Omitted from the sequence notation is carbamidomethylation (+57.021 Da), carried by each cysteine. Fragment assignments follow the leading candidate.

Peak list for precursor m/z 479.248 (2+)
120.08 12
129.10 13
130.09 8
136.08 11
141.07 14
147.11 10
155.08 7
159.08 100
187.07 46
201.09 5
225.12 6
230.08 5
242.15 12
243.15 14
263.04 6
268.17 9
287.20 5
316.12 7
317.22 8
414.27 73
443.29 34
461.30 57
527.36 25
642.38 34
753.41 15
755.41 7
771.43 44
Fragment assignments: 159.08 a2, 414.27 y4, 187.07 b2, 771.43 y7, 642.38 y6, 527.36 y5, 753.41 y7-H2O, 129.10 y1-H2O, 147.11 y1, 268.17 internal LPG, 317.22 y3, 130.09 y1-NH3, 316.12 b3, 155.08 internal PG, 201.09 internal AE
Ranked matches:
1) DAEDLPGLK	99%
Modifications: none
Molecular formula: C41H68N10O16
Calculated mass: 956.4815 Da
Bonds covered: 6 of 8
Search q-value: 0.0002
Protein match: alkaline phosphatase (AO090012000725, Q2UC62)
Taxon: Aspergillus oryzae
Precursor neutral mass: 956.481 Da

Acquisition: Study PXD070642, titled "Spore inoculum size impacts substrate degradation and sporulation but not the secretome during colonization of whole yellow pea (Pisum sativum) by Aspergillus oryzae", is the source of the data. Species listed for the study: Lathyrus oleraceus and Aspergillus oryzae RIB40. Sample conditions: material: aqueous extract of colonized pea; time: 7 days; medium: whole yellow pea (solid-state fermentation). Proteins were cut into peptides with trypsin. Mass spectrometer used: Orbitrap Exploris 480.